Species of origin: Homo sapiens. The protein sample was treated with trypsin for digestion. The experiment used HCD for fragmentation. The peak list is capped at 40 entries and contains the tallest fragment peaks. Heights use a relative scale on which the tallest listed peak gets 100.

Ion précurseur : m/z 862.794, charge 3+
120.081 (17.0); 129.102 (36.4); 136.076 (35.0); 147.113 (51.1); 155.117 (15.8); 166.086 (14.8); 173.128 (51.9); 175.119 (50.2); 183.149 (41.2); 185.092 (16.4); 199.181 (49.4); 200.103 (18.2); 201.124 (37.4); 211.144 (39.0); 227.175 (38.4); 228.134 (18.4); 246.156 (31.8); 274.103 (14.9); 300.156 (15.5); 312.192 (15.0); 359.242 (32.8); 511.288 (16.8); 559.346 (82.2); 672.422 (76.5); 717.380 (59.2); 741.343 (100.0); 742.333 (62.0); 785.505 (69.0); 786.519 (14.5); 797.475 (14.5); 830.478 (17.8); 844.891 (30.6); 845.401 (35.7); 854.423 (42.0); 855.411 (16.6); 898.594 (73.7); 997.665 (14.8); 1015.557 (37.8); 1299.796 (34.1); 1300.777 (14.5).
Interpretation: [Acetyl]-VATAQDDITGDGTTSNVLIIGELLK (prob. 0.90)
Molecular formula: C111H188N28O42 | Theoretical neutral mass: 2585.3436 Da | Bonds covered: 7 of 24 | Residues the ladder does not order: V1-T13, T14-N16, G21-L24
Explained peaks: y1-18 (129.10), y1 (147.11), int. TGD (274.10), int. IGE (300.16), y5 (559.35), y6 (672.42), y7 (785.51), y8 (898.59), y9 (997.67), y12 (1299.80)